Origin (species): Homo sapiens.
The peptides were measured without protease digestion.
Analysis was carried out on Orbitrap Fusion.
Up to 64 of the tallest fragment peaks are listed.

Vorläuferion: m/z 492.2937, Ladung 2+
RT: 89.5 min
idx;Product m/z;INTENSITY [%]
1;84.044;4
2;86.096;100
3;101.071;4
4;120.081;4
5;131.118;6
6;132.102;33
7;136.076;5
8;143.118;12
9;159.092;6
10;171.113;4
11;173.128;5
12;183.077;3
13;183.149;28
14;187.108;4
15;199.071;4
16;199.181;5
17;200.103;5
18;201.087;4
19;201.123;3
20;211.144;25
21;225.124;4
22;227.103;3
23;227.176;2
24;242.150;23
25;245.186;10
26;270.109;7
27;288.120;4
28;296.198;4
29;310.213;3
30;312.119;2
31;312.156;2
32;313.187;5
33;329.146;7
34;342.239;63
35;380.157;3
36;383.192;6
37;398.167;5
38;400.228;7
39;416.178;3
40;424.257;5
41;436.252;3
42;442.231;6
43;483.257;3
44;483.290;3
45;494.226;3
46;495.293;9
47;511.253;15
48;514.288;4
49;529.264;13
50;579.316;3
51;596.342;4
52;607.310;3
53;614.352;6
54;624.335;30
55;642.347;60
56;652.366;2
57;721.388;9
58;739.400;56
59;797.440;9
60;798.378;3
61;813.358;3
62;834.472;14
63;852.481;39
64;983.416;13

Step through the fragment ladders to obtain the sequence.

Taking the precursor at m/z 492.2937 with its charge of 2+, we get a neutral mass of 982.573 Da.

y-ion series, C-terminus onward, starting at 19.018 (water plus a proton):
y1 132.102: +113.084 = L/I
y2 245.186: +113.084 = L/I
y3 342.239: +97.053 = P
Intact peptide (MH+) less the final y ion: 641.34 = a gap, not read here

b ions in order from the N-terminus, measured from a proton (1.007):
b2 242.150: +241.143 = a gap (could be L/I + Q, in either order)
b3 313.187: +71.037 = A
b4 442.231: +129.044 = E
b5 529.264: +87.033 = S
b6 642.347: +113.083 = L/I
b7 739.400: +97.053 = P
b8 852.481: +113.081 = L/I
Spacing between the final b ion and MH+ minus water: 113.09 = L/I

That gives [gap 241.143]AESLPLL; these steps do not settle the rest. Read L as L or I.

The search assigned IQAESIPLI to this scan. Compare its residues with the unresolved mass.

- IQ: calculated 241.143, observed 241.143
Peptide mass: 982.570 Da (calculated).

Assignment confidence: almost certain
Ions assigned:
* 84.044 = imm. E-H2O
* 86.096 = imm. L/I
* 101.071 = imm. Q
* 132.102 = y1+
* 173.128 = SI-CO internal
* 183.077 = AE-H2O internal
* 183.149 = IP-CO internal
* 200.103 = QA internal
* 201.087 = AE internal
* 201.123 = SI internal
* 211.144 = IP internal
* 225.124 = b2-NH3+
* 227.176 = y2-H2O+
* 242.150 = b2+
* 245.186 = y2+
* 270.109 = AES-H2O internal
* 288.120 = AES internal
* 313.187 = b3+
* 329.146 = QAE internal
* 342.239 = y3+
* 416.178 = QAES internal
* 442.231 = b4+
* 483.290 = precursor-H2O++
* 511.253 = b5-H2O+
* 529.264 = b5+
* 614.352 = a6+
* 624.335 = b6-H2O+
* 642.347 = b6+
* 721.388 = b7-H2O+
* 739.400 = b7+
* 834.472 = b8-H2O+
* 852.481 = b8+